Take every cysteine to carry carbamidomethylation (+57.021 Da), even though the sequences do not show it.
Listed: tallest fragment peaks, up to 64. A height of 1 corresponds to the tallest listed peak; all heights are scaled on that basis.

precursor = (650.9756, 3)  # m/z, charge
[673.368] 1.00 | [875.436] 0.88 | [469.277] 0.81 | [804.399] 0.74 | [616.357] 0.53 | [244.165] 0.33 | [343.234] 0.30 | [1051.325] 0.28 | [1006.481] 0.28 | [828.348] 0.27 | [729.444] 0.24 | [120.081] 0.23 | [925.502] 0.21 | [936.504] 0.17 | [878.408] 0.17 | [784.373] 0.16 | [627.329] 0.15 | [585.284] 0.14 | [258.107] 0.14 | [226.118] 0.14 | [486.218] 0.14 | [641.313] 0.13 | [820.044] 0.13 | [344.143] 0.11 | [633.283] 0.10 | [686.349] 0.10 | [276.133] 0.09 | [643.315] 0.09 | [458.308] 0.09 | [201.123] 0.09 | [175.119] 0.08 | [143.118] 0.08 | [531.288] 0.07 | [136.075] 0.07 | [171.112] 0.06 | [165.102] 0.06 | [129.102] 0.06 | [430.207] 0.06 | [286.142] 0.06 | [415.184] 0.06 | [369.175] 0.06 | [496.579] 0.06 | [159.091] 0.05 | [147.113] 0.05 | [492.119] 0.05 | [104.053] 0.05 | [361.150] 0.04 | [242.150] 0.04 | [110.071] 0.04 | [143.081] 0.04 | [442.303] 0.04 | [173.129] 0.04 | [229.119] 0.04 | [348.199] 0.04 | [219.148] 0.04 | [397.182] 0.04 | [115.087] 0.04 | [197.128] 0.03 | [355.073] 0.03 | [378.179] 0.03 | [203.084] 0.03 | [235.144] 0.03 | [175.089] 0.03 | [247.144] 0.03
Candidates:
  AADLDVCTVMAMGFPQPK, confident, 99%
Calculated mass: 1949.9049 Da | Mass error: +0.0 ppm | Matched intensity: 64% | Bonds covered: 12 of 17 | Protein match: 3-hydroxyacyl-CoA dehydrogenase (PPAR00522_LOCUS4198, A0A7S0UTE4) | Protein positions: 659-676 | Precursor neutral mass: 1949.905 Da | Order taken from the database: L4-D5, C7-V9, P15-Q16
Matched peaks:
ion	m/z
imm(M)	104.053
a2	115.087
imm(F)	120.081
y1-H2O	129.102
b2	143.081
y1	147.113
internal-TV-CO	173.129
internal-MA-CO	175.089
internal-TV	201.123
internal-MA	203.084
internal-PQ	226.118
internal-DL	229.119
y4++	235.144
y2	244.165
b3	258.107
internal-DLD	344.143
internal-ADLD	415.184
internal-GFPQ	430.207
y4	469.277
b5	486.218
b6	585.284
y5	616.357
y6	673.368
y7	804.399
b8-H2O	828.348
y8	875.436
y9	1006.481

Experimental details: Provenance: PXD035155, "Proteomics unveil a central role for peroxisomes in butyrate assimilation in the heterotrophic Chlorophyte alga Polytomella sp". Sample organism: Polytomella sp. SAG 198.80. Conditions of this sample: strain: SAG 198.80; material: cells; medium: HBP medium with butyrate (1 gC/L); time: exponential growth phase. Enzyme: trypsin. What were the spectra measured on? Q Exactive HF.